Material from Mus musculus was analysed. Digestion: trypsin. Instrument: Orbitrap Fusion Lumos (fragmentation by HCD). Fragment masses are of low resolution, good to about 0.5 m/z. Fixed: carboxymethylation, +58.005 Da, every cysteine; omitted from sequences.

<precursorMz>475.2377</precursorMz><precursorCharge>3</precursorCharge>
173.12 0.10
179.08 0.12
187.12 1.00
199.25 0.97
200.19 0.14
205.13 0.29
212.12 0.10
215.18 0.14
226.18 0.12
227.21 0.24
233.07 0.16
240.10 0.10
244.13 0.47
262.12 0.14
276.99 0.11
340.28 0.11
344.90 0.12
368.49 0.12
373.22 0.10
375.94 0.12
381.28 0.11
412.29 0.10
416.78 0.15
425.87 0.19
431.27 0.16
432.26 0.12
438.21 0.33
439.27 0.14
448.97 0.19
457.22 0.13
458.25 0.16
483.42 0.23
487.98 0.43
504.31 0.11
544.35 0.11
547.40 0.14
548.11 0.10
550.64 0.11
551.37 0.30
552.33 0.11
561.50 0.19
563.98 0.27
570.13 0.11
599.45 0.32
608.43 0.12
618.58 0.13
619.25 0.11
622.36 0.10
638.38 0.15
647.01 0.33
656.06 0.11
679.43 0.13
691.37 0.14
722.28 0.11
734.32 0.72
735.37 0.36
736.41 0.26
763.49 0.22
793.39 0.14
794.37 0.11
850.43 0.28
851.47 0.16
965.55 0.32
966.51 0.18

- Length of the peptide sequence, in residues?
  It contains 15 residues.

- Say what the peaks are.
  199.25 (a2); 226.18 (y2-H2O); 227.21 (b2); 244.13 (y2); 340.28 (y7++); 344.90 (b7++); 373.22 (b8++); 381.28 (y3); 425.87 (y10++); 431.27 (a4); 438.21 (y4); 483.42 (y11++); 551.37 (y5); 552.33 (y5 13C); 563.98 (y12++); 599.45 (y13++); 622.36 (y6); 656.06 (y14++); 679.43 (y7); 793.39 (y9); 850.43 (y10); 851.47 (y10 13C); 965.55 (y11); 966.51 (y11 13C)

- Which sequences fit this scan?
    IIACDGGGGALGHPK (prob. 0.99)